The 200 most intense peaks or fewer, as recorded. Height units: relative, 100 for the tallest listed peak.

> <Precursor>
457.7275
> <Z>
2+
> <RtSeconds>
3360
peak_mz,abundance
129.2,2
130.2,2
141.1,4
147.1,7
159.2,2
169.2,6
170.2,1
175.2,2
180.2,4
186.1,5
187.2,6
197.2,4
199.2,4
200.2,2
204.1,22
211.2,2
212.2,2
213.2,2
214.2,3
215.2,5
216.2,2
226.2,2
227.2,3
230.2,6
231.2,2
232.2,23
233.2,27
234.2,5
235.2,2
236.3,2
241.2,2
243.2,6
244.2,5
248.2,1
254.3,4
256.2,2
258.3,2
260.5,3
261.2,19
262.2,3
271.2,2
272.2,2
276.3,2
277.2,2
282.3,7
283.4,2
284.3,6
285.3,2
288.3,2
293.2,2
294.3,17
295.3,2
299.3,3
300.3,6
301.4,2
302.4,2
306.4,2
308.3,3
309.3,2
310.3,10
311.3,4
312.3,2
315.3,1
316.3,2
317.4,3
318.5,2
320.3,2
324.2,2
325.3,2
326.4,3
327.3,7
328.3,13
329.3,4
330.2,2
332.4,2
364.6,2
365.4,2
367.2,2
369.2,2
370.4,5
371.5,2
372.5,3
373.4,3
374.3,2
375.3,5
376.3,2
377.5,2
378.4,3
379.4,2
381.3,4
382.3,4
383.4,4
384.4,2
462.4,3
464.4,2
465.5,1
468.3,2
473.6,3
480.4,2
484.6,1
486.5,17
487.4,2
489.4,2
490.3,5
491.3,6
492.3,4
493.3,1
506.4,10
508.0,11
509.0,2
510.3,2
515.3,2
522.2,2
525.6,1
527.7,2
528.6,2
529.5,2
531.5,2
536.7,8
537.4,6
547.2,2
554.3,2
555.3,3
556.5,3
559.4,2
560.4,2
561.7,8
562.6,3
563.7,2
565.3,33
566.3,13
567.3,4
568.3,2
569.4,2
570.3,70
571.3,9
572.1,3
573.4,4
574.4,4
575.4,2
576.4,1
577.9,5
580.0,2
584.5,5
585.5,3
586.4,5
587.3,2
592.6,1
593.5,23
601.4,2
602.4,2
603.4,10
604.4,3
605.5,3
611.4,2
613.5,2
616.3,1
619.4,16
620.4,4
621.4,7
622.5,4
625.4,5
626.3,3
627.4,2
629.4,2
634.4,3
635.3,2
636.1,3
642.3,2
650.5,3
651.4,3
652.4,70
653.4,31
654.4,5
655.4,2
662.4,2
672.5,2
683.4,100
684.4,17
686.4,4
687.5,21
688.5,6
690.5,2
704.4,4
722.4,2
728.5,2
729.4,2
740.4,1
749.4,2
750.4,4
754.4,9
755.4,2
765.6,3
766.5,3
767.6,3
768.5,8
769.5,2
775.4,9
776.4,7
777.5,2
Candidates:
1) C[Carbamidomethyl]ALYIM[Oxidation]K	99%
Chemical formula: C40H67N9O11S2
Theoretical neutral mass: 913.4401 Da
Precursor mass error: +0.3 ppm
Cleavages seen: 5 of 6
Protein's organism: Bdellovibrio bacteriovorus
Order not fixed by the main ion series: Y4-I5
Peaks accounted for:
147.1: y1
294.3: y2
570.3: y4
683.4: y5
754.4: y6
232.2: b2
621.4: b5
490.3: b4-H2O
603.4: b5-H2O
750.4: b6-H2O
204.1: a2
571.3: y4 isotope
604.4: b5-H2O isotope
684.4: y5 isotope
755.4: y6 isotope

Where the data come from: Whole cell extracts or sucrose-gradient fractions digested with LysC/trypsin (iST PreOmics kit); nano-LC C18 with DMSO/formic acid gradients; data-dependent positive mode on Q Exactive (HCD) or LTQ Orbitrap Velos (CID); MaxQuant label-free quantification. Sample conditions: organism: Bdellovibrio bacteriovorus; material: cells; extract: sucrose gradient top fraction (soluble cytosolic proteins); method: LTQ Orbitrap Velos, CID, 120 min stepped gradient. Protease: trypsin. Note that fragmentation was by CID. MS2 resolution: low (0.5 m/z tolerance).